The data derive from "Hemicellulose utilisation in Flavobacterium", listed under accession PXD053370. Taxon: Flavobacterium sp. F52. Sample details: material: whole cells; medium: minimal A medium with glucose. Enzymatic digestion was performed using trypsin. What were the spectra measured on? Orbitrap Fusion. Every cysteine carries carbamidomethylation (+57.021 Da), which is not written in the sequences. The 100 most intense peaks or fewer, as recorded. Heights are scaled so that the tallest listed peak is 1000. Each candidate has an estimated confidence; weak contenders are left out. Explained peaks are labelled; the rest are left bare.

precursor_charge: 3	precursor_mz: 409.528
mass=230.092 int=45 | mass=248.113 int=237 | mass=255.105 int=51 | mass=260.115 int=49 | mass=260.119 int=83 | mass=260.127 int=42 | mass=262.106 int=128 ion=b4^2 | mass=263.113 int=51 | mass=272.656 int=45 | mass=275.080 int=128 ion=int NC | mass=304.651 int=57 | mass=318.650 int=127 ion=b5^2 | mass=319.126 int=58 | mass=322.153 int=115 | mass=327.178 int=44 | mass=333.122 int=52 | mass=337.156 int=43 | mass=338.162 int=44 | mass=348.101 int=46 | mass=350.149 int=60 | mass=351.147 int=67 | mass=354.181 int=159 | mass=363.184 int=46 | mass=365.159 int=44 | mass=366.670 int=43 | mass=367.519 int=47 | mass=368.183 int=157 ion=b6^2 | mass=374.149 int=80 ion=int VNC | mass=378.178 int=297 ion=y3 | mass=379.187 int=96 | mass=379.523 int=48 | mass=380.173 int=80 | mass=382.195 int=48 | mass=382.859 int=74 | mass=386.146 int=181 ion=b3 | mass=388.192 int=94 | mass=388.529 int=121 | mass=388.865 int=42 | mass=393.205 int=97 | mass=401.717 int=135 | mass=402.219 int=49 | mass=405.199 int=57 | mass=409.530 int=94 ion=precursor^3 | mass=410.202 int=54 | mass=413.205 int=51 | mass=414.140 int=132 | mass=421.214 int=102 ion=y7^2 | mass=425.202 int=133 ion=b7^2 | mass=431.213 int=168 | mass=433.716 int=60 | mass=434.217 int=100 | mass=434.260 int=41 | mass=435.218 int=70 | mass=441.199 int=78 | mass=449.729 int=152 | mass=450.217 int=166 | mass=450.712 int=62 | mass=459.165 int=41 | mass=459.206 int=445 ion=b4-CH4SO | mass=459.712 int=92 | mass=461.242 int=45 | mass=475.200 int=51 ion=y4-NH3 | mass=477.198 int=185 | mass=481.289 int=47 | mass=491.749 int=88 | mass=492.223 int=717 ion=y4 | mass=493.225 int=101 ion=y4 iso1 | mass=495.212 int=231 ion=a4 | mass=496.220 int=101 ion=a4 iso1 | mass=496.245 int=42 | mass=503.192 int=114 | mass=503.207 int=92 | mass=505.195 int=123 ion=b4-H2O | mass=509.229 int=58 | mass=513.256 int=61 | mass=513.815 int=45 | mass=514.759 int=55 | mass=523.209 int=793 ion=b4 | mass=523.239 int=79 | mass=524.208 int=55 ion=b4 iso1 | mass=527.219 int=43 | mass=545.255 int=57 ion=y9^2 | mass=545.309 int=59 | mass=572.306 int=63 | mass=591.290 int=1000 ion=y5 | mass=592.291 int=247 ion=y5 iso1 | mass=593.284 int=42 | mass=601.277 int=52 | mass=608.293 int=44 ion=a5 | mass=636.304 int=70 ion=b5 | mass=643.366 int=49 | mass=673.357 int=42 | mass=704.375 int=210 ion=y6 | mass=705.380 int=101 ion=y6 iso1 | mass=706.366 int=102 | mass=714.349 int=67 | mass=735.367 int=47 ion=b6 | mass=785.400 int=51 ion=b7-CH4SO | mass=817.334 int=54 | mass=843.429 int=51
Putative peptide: HTM[Oxidation]HIVNCAK
Est. probability: 99%
Modified residues: oxidation on M3
Formula: C50H83N17O15S2
Calculated mass: 1225.5696 Da
Intensity explained: 53%
Backbone bonds with an ion: 6 of 9
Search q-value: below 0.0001